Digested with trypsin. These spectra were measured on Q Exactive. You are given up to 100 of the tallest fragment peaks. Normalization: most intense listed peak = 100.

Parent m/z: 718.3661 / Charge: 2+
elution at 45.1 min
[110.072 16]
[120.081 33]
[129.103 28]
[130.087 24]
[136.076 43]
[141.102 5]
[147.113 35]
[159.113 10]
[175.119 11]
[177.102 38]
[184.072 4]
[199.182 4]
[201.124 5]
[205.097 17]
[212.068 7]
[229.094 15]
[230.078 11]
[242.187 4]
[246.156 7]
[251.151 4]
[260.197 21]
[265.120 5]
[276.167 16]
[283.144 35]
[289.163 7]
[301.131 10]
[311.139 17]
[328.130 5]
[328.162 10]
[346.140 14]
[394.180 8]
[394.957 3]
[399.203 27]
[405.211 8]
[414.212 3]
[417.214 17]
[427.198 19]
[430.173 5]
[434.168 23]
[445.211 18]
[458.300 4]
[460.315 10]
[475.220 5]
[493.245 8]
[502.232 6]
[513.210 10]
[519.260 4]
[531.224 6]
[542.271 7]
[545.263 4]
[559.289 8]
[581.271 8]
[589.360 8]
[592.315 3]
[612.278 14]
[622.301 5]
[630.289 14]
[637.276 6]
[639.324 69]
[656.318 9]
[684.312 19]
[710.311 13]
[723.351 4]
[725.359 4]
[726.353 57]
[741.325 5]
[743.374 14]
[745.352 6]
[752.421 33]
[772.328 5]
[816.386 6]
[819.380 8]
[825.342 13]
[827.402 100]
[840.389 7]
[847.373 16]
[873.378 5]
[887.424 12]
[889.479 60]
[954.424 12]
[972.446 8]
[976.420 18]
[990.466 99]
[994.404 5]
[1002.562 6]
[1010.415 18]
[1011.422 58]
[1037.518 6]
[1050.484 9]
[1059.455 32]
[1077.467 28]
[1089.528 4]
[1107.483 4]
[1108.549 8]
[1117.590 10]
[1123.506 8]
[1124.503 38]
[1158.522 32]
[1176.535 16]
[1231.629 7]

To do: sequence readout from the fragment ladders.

The precursor has m/z 718.3661 and charge 2+, which gives a neutral mass of 1434.718 Da.

y ladder from the C-terminus, baseline water + proton = 19.018:
y1 147.113: +128.095 = K
y2 260.197: +113.084 = L/I
y4 460.315: +200.118 = possibly L/I + S, or T + V (order not shown)
y5 589.360: +129.045 = E
y6 752.421: +163.061 = Y
y7 889.479: +137.058 = H
y8 1002.562: +113.083 = L/I
y9 1117.590: +115.028 = D
y10 1231.629: +114.039 = N
What is left from the last y ion to MH+: 204.10 = possibly F + G (order not shown)

b series | from N-terminus | start H+ (1.007):
b2 205.097: +204.090 = possibly F + G (order not shown)
b4 434.168: +229.071 = possibly D + N (order not shown)
b6 684.312: +250.144 = possibly H + L/I (order not shown)
b7 847.373: +163.061 = Y
b8 976.420: +129.047 = E
b9 1077.467: +101.047 = T
b10 1176.535: +99.068 = V
Gap between the last b ion and the whole peptide (MH+, less water): 241.18 = possibly K + L/I (order not shown)

Sequence with mass gaps: <gap 204.090>NDLHYETVLK. Any L could be I.

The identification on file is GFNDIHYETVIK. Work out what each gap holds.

The gap of 204.090 is GF, calculated 204.090.
Its calculated mass is 1434.714 Da, and the precursor gives 1434.718.

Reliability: 0.99
Fragment annotation: 110.072 -> imm. H | 120.081 -> imm. F | 129.103 -> y1-H2O+ | 130.087 -> y1-NH3+ | 136.076 -> imm. Y | 147.113 -> y1+ | 177.102 -> a2+ | 205.097 -> b2+ | 242.187 -> y2-H2O+ | 260.197 -> y2+ | 301.131 -> b3-H2O+ | 414.212 -> int(IHY) | 430.173 -> int(HYE) | 434.168 -> b4+ | 460.315 -> y4+ | 531.224 -> int(HYET) | 589.360 -> y5+ | 656.318 -> a6+ | 684.312 -> b6+ | 752.421 -> y6+ | 819.380 -> a7+ | 847.373 -> b7+ | 889.479 -> y7+ | 976.420 -> b8+ | 1002.562 -> y8+ | 1059.455 -> b9-H2O+ | 1077.467 -> b9+ | 1117.590 -> y9+ | 1158.522 -> b10-H2O+ | 1176.535 -> b10+ | 1231.629 -> y10+
Likely interfering peptide: YFLGQDEYENR/2 at m/z 717.32, with 175.119 -> y1+ | 289.163 -> y2+ | 311.139 -> b2+ | 581.271 -> y4+ | 710.311 -> y5+ | 825.342 -> y6+ | 1010.415 -> y8+ | 1123.506 -> y9+